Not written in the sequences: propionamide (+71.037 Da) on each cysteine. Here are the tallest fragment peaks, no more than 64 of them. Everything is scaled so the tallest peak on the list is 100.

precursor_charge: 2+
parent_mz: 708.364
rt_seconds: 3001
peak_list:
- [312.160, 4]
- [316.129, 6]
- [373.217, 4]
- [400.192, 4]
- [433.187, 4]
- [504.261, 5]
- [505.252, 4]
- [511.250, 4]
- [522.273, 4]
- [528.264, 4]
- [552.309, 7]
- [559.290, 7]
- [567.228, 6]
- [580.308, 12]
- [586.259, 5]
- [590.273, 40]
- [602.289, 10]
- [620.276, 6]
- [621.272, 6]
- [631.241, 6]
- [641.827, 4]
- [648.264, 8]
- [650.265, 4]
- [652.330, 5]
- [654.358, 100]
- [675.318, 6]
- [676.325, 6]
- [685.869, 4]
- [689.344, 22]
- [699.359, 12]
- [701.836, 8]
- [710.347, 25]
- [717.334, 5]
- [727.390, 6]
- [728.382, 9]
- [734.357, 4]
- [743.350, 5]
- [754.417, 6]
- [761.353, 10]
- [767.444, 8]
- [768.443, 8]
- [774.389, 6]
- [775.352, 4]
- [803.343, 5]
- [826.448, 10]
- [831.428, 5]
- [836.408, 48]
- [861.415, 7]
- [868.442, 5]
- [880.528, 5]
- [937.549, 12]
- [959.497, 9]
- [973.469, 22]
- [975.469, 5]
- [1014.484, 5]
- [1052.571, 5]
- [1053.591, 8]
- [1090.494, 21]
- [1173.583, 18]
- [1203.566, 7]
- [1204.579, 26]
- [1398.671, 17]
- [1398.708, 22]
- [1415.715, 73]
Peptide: ELSIHFVPGSCR (good)
PTMs: only the fixed ones
Molecular formula: C62H98N18O18S
Monoisotopic mass: 1414.7027 Da
Backbone bonds with an ion: 5 of 11
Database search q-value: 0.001
Protein match: Methionine adenosyltransferase 2 subunit beta (MAT2B, Q9NZL9)
Taxon: Homo sapiens
Measured neutral mass: 1414.713 Da
Order not shown by the fragments: E1-L2, S3-I4, P8-R12
Fragment assignments:
312.160,b3-H2O
580.308,b5
590.273,y5
689.344,y6
699.359,precursor-H2O++
727.390,b6
826.448,b7
836.408,y7
973.469,y8
1173.583,y10
1415.715,precursor

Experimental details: This sample is of Homo sapiens origin. Conditions of this sample: material: cerebral cortex; clinical group: chronic traumatic encephalopathy; extract: sarkosyl-insoluble fraction. Protein cleavage by trypsin. Mass spectrometer used: timsTOF Pro.